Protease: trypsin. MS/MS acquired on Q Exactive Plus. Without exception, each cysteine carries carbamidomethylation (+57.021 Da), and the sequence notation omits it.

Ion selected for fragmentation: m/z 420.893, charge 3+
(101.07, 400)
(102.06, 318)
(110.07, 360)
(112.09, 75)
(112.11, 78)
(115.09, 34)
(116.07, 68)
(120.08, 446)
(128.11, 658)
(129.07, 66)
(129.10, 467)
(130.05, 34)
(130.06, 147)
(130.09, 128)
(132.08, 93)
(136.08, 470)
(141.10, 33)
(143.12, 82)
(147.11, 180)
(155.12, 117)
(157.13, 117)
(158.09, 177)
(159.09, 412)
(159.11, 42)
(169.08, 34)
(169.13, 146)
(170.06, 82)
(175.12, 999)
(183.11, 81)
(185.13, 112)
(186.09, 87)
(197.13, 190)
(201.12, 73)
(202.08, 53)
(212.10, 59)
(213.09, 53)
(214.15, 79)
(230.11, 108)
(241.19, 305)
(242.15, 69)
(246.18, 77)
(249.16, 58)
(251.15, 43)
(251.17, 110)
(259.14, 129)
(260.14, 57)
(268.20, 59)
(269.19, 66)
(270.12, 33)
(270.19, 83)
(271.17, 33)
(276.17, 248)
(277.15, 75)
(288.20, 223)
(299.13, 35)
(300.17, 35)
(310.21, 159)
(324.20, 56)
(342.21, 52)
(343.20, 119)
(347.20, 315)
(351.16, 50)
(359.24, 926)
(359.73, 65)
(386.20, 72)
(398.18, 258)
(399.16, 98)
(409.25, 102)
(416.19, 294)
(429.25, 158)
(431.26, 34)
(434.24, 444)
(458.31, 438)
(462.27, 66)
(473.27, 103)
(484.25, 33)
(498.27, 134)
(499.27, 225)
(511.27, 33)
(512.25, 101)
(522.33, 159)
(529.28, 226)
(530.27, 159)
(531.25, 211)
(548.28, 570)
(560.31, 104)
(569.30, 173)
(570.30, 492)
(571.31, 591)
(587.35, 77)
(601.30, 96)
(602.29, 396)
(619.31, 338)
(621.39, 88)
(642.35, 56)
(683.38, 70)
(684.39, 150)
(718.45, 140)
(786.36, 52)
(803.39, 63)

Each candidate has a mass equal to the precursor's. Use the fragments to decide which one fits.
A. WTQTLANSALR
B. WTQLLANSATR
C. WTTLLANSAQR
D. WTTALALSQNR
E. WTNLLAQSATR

B
b and y ions with a match: 5 for A, 9 for B, 1 for C, 1 for D and 4 for E.

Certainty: fairly high, 90%
Peak assignments: y1 175.12 | y5 548.28 | y4 434.24 | Imm-W 159.09 | Imm-Q 101.07 | y6-NH3 602.29 | y6 619.31 | y3 347.20 | b3 416.19 | b3-H2O 398.18 | y2 276.17 | b4 529.28 | y5-NH3 531.25 | y1-NH3 158.09 | y5-H2O 530.27 | y2-NH3 259.14 | int(TQL) 343.20 | b4-NH3 512.25 | b3-NH3 399.16 | y6-H2O 601.30 | Imm-R-NH3 112.09 | int(LANS) 386.20 | a2 260.14 | b5 642.35 | b2-H2O 270.12 | b4-H2O 511.27